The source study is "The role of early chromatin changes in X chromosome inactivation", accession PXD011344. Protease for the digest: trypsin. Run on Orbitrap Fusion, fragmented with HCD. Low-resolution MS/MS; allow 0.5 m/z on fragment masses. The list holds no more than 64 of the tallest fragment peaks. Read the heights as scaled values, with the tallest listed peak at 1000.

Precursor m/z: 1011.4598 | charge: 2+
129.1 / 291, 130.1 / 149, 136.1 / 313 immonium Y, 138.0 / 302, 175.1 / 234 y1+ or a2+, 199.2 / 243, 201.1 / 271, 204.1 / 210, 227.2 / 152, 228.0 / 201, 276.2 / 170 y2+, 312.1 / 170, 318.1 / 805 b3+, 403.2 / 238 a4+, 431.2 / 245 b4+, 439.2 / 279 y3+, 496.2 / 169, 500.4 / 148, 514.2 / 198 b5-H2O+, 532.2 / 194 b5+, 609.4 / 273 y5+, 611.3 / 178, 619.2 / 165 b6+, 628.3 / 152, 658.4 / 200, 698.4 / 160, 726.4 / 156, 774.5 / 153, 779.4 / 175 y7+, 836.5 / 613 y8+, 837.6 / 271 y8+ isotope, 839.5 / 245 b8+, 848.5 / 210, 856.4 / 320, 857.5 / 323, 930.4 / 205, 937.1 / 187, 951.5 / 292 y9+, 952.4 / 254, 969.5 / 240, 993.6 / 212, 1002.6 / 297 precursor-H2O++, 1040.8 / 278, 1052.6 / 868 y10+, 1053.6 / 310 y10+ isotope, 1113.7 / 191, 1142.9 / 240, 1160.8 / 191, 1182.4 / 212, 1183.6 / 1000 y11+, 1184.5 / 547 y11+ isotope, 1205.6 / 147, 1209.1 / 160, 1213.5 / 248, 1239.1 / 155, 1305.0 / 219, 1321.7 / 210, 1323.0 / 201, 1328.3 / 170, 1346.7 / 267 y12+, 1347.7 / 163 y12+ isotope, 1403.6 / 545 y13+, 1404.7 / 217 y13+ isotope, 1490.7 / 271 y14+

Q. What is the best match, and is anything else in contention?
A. SDDITSGYMTDGGLGLYTR, very high